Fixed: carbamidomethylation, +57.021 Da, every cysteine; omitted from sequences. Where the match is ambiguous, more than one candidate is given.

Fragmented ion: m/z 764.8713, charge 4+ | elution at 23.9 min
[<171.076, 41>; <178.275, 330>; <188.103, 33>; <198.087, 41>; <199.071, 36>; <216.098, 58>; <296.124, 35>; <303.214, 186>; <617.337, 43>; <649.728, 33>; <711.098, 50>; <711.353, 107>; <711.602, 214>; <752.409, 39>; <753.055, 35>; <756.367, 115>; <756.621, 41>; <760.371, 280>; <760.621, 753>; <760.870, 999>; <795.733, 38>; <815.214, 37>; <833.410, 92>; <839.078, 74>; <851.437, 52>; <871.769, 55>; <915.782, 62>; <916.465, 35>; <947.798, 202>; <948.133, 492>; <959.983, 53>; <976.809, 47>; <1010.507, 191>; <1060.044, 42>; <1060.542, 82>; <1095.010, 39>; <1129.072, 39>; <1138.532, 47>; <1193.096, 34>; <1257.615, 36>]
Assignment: QSPMVEEHVTSAEERPIVADSFAQDKR (90%)
PTMs: none | Molecular formula: C129H206N38O46S | Calculated mass: 3055.4669 Da | Precursor error: -3.5 ppm | Bonds covered: 11 of 26 | Protein's organism: Saccharomyces cerevisiae | Order taken from the database: P3-M4, E7-H8, V9-T10, A12-D20, S21-F22, A23-D25, K26-R27
Annotated peaks: y2 (303.21), y5 (617.34), y7 (851.44), y16 2+ (916.47), y17 2+ (959.98), y19 2+ (1060.04), y21 2+ (1193.10), y21 3+ (795.73), y22 2+ (1257.62), y23 3+ (871.77), y25 3+ (947.80), y25 4+ (711.10), y26 3+ (976.81), b2 (216.10), b10 (1138.53), b2-H2O (198.09), b2-NH3 (199.07), b3-NH3 (296.12), b20-NH3 2+ (1095.01), a2 (188.10), prec-H2O 4+ (760.37), prec-NH3 4+ (760.62), y25 4+ 13C (711.35), y25 4+ 13C2 (711.60), prec-NH3 4+ 13C (760.87), y25 3+ 13C (948.13), y19 2+ 13C (1060.54)

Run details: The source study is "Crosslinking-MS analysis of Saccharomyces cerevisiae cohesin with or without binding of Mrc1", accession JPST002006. The sample was obtained from Saccharomyces cerevisiae. Experimental condition: material: purified proteins (cohesin, Tof1-Csm3, Chl1); treatment: with Mrc1; extract: size exclusion chromatography crosslink enrichment; fraction: SEC fraction 7. Protein digestion was performed with trypsin. The instrument was Orbitrap Fusion Lumos.